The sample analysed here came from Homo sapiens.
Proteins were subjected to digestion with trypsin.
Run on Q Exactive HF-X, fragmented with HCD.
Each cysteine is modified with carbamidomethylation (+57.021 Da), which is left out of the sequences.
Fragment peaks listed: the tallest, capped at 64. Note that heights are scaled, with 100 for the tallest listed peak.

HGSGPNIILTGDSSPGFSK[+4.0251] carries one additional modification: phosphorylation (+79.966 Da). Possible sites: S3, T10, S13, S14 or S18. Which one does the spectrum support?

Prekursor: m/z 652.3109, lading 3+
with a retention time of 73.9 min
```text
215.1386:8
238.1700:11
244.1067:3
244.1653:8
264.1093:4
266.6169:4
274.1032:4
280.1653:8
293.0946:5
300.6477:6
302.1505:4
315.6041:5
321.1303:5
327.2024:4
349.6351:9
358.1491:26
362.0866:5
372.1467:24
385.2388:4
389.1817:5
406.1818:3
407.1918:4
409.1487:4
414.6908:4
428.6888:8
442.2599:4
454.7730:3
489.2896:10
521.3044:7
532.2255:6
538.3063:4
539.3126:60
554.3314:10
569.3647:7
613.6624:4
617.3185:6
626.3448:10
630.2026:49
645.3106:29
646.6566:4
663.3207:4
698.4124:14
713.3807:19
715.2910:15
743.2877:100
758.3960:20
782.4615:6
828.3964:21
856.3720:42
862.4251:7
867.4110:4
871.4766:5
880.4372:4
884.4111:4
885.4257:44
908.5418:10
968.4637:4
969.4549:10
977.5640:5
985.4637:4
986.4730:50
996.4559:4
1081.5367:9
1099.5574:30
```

The site turns out to be S3: HGS[+79.9663]GPNIILTGDSSPGFSK[+4.0251]. There is a fit between b6 at 630.2026, b7 at 743.2877 and y10 at 986.4730 and S3, and none between b6 at 630.2026, b7 at 743.2877 and y10 at 986.4730 and T10. Take b6 at 630.2026, b7 at 743.2877 and y10 at 986.4730: this evidence fits S3 and not S13. b6 at 630.2026, b7 at 743.2877 and y10 at 986.4730 can be matched with the modification on S3, but not with it on S14.

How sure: 99%
Peak identities: 743.2877 -> b7, 539.3126 -> y5, 986.4730 -> y10, 630.2026 -> b6, 885.4257 -> y9, 856.3720 -> b8, 1099.5574 -> y11, 645.3106 -> b7-H3PO4, 372.1467 -> b7^2, 828.3964 -> y8, 758.3960 -> b8-H3PO4, 713.3807 -> y7, 715.2910 -> a7, 238.1700 -> y2, 626.3448 -> y6, 969.4549 -> b9, 1081.5367 -> y11-H2O, 215.1386 -> int(LT), 428.6888 -> b8^2, 521.3044 -> y5-H2O, 532.2255 -> b6-H3PO4, 871.4766 -> b9-H3PO4, 389.1817 -> int(SPGF), 321.1303 -> b4-H3PO4, 315.6041 -> b6^2, 362.0866 -> b3, 266.6169 -> b6-H3PO4^2, 302.1505 -> int(PGF), 968.4637 -> y10-H2O, 385.2388 -> y3, 274.1032 -> int(TGD), 264.1093 -> b3-H3PO4, 442.2599 -> y4, 867.4110 -> y9-H2O